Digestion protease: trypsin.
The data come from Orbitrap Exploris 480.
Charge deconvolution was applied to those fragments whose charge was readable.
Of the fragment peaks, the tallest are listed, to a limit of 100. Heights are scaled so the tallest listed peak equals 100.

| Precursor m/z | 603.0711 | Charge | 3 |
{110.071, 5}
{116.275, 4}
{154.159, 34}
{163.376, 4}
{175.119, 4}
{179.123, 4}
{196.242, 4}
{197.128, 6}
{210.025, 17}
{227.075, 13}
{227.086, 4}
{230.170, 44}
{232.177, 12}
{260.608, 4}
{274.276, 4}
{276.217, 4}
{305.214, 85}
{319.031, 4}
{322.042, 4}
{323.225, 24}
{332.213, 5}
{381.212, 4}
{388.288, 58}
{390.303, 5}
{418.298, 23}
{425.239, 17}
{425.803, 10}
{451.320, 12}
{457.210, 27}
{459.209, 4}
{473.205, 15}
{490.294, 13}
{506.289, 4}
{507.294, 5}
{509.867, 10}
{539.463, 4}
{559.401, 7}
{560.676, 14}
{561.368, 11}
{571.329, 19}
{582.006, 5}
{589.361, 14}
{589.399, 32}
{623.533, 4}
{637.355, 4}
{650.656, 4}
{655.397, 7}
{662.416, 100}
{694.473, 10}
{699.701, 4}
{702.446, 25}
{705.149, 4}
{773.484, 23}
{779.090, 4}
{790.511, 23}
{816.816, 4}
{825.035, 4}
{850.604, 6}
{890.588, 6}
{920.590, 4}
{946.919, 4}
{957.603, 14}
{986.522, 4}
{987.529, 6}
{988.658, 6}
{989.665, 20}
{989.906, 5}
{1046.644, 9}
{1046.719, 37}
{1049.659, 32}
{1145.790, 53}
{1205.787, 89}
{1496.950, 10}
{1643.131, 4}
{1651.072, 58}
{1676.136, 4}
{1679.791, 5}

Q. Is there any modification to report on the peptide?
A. Yes. Modification(s): a TMTpro tag on the N-terminus, a TMTpro tag on K2 and a TMTpro tag on K8.

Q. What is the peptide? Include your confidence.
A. [TMTpro]-IK[TMTpro]PVVPNK[TMTpro]
Conf.: high

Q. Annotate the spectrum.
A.
451.320	y1 +K[TMTpro]
662.416	y3 +PN
957.603	y6 +PVV
418.298	b1 +[TMTpro]-I
850.604	b2 +K[TMTpro]
425.803	b2 2+
1046.719	b4 +PV
1145.790	b5 +V
390.303	a1
507.294	int. PVVPN
305.214	tag ion